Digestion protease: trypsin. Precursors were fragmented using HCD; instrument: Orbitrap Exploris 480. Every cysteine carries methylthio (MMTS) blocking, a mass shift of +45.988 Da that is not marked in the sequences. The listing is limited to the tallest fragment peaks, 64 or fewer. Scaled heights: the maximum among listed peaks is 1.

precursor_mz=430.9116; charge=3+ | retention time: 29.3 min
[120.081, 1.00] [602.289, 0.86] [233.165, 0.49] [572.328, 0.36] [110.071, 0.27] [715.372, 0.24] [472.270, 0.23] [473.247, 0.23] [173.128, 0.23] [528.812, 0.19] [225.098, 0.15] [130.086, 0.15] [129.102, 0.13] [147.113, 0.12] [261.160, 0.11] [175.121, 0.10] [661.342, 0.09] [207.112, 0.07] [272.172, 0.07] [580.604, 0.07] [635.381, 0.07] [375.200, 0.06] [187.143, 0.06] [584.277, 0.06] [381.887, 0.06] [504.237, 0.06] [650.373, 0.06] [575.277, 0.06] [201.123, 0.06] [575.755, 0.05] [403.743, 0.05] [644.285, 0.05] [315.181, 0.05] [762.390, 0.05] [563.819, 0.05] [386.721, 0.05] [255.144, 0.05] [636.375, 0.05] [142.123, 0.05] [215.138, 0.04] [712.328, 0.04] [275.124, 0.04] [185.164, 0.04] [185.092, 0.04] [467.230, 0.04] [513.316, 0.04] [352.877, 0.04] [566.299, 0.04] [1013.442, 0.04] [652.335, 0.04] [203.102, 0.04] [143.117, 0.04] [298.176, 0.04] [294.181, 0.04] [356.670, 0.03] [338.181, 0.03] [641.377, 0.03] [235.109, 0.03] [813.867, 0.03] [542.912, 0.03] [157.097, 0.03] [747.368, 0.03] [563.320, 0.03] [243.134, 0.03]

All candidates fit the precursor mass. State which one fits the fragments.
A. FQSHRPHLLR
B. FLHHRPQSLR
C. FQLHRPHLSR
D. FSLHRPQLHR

FSLHRPQLHR, option D. Count of matched b and y ions: 2 for A, 3 for B, 2 for C and 8 for D.

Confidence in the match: firm, 99%
Fragment annotation: [(110.07, "Imm-H"), (120.08, "Imm-F"), (175.12, "y1"), (207.11, "a2"), (235.11, "b2"), (243.13, "b4++"), (315.18, "y7+++"), (338.18, "int. SLH"), (352.88, "y8+++"), (381.89, "y9+++"), (403.74, "y6++"), (472.27, "y7++"), (528.81, "y8++"), (563.32, "y9-H2O++"), (563.82, "y9-NH3++"), (572.33, "y9++"), (650.37, "y5")]